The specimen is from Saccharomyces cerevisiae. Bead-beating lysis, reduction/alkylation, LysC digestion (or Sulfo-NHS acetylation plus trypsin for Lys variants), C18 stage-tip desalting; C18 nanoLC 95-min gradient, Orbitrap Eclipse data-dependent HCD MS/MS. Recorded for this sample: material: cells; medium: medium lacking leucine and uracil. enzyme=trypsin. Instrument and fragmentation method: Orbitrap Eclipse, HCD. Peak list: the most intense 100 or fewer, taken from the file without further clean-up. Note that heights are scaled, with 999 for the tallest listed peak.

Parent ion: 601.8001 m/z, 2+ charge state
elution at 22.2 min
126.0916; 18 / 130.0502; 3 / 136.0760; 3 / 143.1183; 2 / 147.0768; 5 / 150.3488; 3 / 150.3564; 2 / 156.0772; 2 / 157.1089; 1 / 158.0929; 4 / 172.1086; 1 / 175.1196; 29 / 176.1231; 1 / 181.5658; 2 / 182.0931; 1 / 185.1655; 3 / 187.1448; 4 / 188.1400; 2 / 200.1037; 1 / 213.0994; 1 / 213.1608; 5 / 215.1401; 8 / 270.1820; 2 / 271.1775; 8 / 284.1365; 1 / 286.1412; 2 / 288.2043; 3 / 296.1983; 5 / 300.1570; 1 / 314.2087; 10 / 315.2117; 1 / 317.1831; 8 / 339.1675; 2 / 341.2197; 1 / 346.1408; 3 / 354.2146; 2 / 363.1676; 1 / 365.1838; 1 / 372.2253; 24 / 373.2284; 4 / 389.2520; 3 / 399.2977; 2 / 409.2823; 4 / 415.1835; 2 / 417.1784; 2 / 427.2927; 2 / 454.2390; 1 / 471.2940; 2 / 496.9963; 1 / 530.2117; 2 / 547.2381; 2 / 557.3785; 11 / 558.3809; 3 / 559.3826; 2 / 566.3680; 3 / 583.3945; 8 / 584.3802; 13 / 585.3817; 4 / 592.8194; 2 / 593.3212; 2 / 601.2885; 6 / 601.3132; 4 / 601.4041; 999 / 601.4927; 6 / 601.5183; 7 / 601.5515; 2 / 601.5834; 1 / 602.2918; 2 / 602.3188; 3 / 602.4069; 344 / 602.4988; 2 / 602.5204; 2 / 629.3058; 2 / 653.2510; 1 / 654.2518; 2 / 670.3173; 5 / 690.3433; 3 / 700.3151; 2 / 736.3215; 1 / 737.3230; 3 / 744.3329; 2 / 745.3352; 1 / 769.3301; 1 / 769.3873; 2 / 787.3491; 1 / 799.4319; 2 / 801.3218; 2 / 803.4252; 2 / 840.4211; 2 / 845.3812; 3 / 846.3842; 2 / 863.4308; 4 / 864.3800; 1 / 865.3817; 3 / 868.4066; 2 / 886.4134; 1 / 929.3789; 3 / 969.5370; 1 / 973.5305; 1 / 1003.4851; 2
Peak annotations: 156.0772 y1 +H, 213.0994 y2 +G, 284.1365 y3 +A, 454.2390 y4 +K[Acetyl], 670.3173 y6 +SE, 769.3873 y7 +V, 840.4211 y8 +A, 1003.4851 y9 +Y, 200.1037 b2 +QA, 363.1676 b3 +Y, 182.0931 b2-H2O, 346.1408 b3-NH3, 417.1784 b4-NH3, 172.1086 a2, 126.0916 immonium K(ac)-NH3, 136.0760 immonium Y, 143.1183 immonium K(ac)
Best candidate: QAYAVSEK[Acetyl]AGH
Confidence: probable
Modified residues: acetylation on K8; Theoretical neutral mass: 1201.5728 Da; Matched intensity: 3%; Backbone bonds with an ion: 8 of 10; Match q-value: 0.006; Measured neutral mass: 1201.586 Da; Cleavage: one end was not made by the enzyme